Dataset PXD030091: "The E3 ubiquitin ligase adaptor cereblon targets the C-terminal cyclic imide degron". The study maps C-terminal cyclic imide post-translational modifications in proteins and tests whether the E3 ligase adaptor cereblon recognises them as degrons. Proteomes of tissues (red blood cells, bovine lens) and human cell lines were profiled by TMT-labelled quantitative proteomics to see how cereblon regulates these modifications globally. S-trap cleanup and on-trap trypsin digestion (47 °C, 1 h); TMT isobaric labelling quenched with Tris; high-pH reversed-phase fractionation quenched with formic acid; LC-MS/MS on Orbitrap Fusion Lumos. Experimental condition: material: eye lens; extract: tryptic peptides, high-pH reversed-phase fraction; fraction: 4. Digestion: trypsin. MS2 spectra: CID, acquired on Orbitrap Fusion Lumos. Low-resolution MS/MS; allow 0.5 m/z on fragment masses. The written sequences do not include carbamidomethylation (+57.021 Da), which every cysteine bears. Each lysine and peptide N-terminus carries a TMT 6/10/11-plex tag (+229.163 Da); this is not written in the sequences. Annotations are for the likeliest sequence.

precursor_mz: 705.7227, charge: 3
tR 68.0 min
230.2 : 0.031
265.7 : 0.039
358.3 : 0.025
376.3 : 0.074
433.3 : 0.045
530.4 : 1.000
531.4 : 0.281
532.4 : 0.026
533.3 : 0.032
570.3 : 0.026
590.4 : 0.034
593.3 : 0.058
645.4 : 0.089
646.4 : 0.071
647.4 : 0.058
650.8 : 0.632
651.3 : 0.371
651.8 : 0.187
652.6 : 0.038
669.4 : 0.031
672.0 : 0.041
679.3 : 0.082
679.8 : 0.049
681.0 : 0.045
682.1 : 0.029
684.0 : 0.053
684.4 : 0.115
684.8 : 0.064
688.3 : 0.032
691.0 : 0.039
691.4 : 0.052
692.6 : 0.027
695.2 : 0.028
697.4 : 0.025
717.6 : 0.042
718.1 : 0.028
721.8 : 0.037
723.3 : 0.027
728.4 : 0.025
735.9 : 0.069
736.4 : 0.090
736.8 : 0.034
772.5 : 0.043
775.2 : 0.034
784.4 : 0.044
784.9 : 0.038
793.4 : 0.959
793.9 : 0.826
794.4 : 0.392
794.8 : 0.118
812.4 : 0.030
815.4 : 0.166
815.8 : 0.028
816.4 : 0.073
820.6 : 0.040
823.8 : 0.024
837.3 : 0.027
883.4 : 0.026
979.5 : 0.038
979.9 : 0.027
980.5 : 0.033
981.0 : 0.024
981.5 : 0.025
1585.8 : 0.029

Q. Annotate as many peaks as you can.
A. 376.3 is y1; 433.3 is y2; 530.4 is y3; 265.7 is y3 2+; 645.4 is y4; 815.4 is y6; 593.3 is b8 2+; 650.8 is b9 2+; 679.3 is b10 2+; 735.9 is b11 2+; 1585.8 is b12; 793.4 is b12 2+; 358.3 is y1-H2O; 784.4 is b12-H2O 2+; 531.4 is y3 isotope

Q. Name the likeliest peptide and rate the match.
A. NRPTSITWDGLDPGK (0.99)

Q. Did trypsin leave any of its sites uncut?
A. No.

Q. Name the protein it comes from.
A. Phosphatidylethanolamine-binding protein 1 (PEBP1, P13696, Bos taurus), residues 48 to 62.

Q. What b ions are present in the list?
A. b8, b9, b10, b11 and b12.